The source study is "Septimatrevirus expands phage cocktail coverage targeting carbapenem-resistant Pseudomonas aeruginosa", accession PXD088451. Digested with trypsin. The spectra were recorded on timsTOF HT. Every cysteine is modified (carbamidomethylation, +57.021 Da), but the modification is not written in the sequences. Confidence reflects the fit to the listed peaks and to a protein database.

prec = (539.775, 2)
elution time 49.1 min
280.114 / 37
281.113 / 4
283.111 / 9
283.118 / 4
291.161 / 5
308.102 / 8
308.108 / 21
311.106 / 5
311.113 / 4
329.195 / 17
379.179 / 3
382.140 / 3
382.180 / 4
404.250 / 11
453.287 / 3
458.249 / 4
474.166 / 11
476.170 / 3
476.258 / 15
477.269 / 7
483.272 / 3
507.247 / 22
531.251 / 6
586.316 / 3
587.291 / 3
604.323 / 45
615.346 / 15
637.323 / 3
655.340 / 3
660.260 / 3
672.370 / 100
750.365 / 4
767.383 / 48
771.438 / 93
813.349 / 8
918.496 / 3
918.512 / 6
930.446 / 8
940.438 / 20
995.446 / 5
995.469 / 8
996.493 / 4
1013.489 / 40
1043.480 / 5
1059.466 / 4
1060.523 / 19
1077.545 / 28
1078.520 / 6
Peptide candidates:
#1 CFVGPNLGSK, almost certain, 99%
Bonds covered: 6 of 9; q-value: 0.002; Source protein: Uncharacterized protein (A0A6M4B9T0); Order taken from the database: P5-N6, G8-K10
Peaks accounted for: 280.114 = a2 | 291.161 = y3 | 308.108 = b2 | 379.179 = a3 | 404.250 = y4 | 531.251 = p-NH3++ | 615.346 = y6 | 655.340 = y7-NH3 | 672.370 = y7 | 771.438 = y8 | 918.512 = y9